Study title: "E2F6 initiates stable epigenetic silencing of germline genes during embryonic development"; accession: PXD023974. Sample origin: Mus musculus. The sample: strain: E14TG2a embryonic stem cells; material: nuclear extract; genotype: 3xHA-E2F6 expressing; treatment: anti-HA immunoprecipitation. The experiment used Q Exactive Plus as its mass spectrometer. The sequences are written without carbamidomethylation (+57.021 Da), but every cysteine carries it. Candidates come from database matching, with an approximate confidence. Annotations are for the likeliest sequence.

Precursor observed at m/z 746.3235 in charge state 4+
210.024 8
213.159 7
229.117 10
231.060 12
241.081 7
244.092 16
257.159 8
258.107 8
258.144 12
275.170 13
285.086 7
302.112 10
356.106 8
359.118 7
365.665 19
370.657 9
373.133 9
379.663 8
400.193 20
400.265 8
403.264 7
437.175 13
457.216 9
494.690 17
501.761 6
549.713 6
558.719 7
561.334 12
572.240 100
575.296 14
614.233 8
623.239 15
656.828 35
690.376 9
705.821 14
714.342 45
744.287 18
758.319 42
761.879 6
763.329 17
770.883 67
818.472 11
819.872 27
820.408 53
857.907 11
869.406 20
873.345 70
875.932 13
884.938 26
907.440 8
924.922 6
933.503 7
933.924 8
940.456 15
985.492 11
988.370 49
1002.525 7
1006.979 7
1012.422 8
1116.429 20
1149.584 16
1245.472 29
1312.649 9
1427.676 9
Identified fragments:
  572.240 b6
  873.345 b8
  770.883 y13-H3PO4++
  988.370 b9
  714.342 y12-H3PO4++
  758.319 b7
  656.828 y11-H3PO4++
  1245.472 b11
  819.872 y13++
  884.938 y15-H3PO4++
  869.406 y14++
  1116.429 b10
  400.193 b4
  763.329 y12++
  494.690 b9++
  244.092 DQ internal
  1149.584 y10-H3PO4
  623.239 b11++
  705.821 y11++
  575.296 y10-H3PO4++
  437.175 b8++
  275.170 y2
  231.060 DD internal
  561.334 y5
  258.144 y2-NH3
  818.472 y7
  229.117 EV internal
  302.112 DW internal
  690.376 y6
  373.133 DQE internal
  1312.649 y11-H3PO4
  370.657 b7-H2O++
  457.216 b5
  1427.676 y12-H3PO4
  257.159 y2-H2O
  933.924 y15++
  258.107 QE internal
  379.663 b7++
  614.233 b11-H2O++
  933.503 y8
  403.264 y3
  213.159 VL internal
  1002.525 y9-H3PO4
  558.719 b10++
  359.118 DDQ internal
  924.922 y15-H2O++
  501.761 y9-H3PO4++
  549.713 b10-H2O++
ID: GRADGDWDDQEVLDYFS[Phospho]DKESAKQK
Assignment confidence: 0.99
Mods: phosphorylation on S17
Chemical formula: C124H185N34O50P
Precursor error: -2.3 ppm
Bonds covered: 17 of 24
Source protein: Bcl-2-associated transcription factor 1 (Bclaf1, Q8K019)
Species: Mus musculus